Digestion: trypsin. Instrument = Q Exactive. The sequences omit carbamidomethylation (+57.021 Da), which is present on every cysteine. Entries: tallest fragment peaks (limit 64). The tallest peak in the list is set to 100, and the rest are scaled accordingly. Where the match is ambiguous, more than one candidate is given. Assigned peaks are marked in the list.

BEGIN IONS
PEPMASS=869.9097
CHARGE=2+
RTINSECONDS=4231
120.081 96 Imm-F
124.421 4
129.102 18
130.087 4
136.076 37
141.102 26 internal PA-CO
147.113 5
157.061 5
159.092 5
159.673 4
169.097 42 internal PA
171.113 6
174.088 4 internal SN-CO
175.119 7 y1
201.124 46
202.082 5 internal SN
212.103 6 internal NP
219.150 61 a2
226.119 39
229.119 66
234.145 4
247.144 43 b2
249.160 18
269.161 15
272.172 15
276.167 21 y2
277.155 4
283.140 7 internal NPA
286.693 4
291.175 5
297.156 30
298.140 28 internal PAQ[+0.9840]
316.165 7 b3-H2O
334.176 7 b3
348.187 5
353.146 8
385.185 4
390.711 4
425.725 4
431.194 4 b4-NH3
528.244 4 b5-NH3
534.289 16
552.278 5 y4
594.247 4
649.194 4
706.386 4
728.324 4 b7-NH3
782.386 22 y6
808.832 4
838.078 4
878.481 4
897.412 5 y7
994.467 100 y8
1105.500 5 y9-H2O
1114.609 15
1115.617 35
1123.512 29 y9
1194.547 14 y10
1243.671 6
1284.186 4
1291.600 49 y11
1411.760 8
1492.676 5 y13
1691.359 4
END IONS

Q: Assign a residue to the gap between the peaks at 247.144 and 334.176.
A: The step is 87.032; serine (S) has residue mass 87.032 and matches it.

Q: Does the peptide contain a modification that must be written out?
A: Yes. The peptide carries the following: deamidation on Q7.

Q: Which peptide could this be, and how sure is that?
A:
* FVSNPAQ[+0.9840]PDMVFETR - 0.99